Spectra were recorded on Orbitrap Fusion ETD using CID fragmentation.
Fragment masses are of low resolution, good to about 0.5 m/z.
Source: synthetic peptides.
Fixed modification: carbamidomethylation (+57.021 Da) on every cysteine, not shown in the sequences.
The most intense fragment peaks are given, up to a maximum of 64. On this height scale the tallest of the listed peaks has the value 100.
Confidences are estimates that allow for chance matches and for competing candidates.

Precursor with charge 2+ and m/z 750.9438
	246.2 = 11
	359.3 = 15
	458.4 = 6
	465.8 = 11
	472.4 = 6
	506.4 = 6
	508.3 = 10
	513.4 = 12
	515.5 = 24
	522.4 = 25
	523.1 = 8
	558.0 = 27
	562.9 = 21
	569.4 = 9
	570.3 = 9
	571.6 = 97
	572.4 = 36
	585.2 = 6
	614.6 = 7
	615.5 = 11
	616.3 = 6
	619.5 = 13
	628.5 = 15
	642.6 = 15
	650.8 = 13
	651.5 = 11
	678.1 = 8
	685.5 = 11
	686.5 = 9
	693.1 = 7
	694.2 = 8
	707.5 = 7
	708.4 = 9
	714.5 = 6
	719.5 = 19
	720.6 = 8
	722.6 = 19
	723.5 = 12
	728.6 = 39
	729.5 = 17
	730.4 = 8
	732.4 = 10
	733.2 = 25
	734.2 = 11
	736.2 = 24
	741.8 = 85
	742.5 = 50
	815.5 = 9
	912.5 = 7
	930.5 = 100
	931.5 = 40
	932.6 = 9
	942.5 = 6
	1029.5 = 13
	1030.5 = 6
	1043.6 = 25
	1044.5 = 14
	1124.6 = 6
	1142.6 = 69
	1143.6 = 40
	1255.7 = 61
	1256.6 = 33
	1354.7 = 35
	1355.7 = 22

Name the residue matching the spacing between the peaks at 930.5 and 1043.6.
A gap of 113.1 fits leucine or isoleucine (L/I), residue mass 113.1.

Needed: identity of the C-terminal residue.
K (lysine).

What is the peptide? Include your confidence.
ISPRDFVDLVLVK
Chance of being right: 0.99

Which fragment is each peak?
930.5 [b8] | 741.8 [p-H2O^2] | 1142.6 [b10] | 1255.7 [b11] | 931.5 [b8 M+1] | 1143.6 [b10 M+1] | 1354.7 [b12] | 1256.6 [b11 M+1] | 1043.6 [b9] | 522.4 [b9^2] | 515.5 [y9-H2O^2] | 1355.7 [b12 M+1] | 628.5 [b11^2] | 359.3 [y3] | 1044.5 [b9 M+1] | 650.8 [y11^2] | 1029.5 [y9-H2O] | 465.8 [b8^2] | 246.2 [y2] | 685.5 [y12-H2O^2] | 932.6 [y8] | 815.5 [b7] | 569.4 [b5] | 678.1 [b12^2] | 694.2 [y12^2] | 912.5 [b8-H2O] | 1124.6 [b10-H2O] | 458.4 [y4]

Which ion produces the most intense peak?
m/z 930.5 is identified as b8, representing the first 8 residues (ISPRDFVD), charge 1+.